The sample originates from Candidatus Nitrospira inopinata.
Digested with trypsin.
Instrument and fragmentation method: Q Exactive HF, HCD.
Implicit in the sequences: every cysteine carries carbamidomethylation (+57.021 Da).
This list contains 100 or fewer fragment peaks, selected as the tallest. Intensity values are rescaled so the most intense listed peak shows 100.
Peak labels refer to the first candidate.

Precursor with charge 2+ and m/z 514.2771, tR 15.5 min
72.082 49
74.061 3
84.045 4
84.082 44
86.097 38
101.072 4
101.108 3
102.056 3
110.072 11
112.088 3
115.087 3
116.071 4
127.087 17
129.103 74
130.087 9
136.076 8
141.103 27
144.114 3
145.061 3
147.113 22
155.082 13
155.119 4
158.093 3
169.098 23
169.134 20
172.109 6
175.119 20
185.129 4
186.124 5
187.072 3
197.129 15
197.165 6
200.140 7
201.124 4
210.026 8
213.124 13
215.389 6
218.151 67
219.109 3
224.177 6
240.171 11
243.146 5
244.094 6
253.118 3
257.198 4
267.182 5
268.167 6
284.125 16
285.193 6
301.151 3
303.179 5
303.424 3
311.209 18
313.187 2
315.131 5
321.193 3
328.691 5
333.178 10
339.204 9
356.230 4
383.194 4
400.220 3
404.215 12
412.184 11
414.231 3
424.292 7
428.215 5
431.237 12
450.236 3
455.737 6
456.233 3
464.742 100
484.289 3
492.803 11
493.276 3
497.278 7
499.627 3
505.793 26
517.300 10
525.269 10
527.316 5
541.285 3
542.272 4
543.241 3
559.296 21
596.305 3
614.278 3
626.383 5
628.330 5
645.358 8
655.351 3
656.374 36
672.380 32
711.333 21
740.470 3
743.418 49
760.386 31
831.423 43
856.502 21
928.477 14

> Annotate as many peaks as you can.
mz,ion
72.082,V immonium
84.045,Q-NH3 immonium
84.082,K-NH3 immonium
86.097,L/I immonium
101.072,Q immonium
101.108,K immonium
129.103,y1-H2O
130.087,y1-NH3
147.113,y1
169.134,a2
197.129,b2
200.140,y2-H2O
201.124,y2-NH3
218.151,y2
240.171,a3
268.167,b3
284.125,int. PAD
313.187,int. QLA
315.131,int. ADQ
333.178,y3
383.194,b4
404.215,y4
412.184,int. PADQ
428.215,int. ADQL
455.737,y9-H2O(2+)
456.233,y9-NH3(2+)
464.742,y9(2+)
517.300,y5
525.269,int. PADQL
596.305,int. PADQLA
628.330,y6-NH3
645.358,y6
760.386,y7
831.423,y8
928.477,y9

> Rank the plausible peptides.
VPADQLADAK (firm)

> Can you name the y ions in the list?
y1, y2, y3, y4, y5, y6, y7, y8 and y9.

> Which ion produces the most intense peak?
mz=464.742; ion=y9(2+); description=the last 9 residues (PADQLADAK), charge 2+

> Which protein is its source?
Cytochrome c domain-containing protein (NITINOP_1958, A0A0S4KZ06), residues 34 to 43.

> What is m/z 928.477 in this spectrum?
m/z 928.477 = y9; the last 9 residues (PADQLADAK), charge 1+.